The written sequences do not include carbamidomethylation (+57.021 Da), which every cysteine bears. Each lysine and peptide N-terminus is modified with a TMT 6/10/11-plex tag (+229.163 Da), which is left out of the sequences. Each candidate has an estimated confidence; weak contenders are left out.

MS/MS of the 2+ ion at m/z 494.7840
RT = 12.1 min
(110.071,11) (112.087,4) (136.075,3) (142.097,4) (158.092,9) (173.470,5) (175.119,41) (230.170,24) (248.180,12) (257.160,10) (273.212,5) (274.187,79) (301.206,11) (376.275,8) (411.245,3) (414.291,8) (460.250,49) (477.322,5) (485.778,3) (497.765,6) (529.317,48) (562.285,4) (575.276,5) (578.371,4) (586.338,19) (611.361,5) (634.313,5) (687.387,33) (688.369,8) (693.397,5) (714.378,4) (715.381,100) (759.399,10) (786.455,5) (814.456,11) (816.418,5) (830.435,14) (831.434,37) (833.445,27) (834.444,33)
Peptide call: ALN[Deamidated]GEVR
Probability: 99%
Other contenders: -
Precursor mass error: -1.8 ppm
Share of listed intensity explained: 68%
Bonds covered: 6 of 6
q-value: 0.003
Protein match: Mitochondrial respiratory chain complexes assembly protein rca1-like protein (CTHT_0029080, G0S820)
Protein positions: 126-132
Taxon: Chaetomium thermophilum
Residues whose order the peaks leave open: none
Peak annotations: 175.119: y_1 +R; 274.187: y_2 +V; 460.250: y_4 +GE; 575.276: y_5 +N[Deamidated]; 301.206: b_1 +A; 414.291: b_2 +L; 529.317: b_3 +N[Deamidated]; 586.338: b_4 +G; 715.381: b_5 +E; 814.456: b_6 +V; 158.092: y_1-NH3; 257.160: y_2-NH3; 273.212: a_1; 687.387: a_5; 786.455: a_6; 485.778: p-H2O 2+; 112.087: imm. R-NH3; 230.170: tag ion

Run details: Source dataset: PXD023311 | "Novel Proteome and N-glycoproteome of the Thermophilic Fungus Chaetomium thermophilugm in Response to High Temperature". Origin (species): Thermochaetoides thermophila. Sample details: strain: CGMCC 3.17990; material: mycelium; medium: CCM medium; time: 3 days growth; temperature: 30, 50 and 55 °C mixed in one TMT set; fraction: 4. Proteins were proteolysed with trypsin. Mass spectrometer Q Exactive Plus, fragmentation HCD.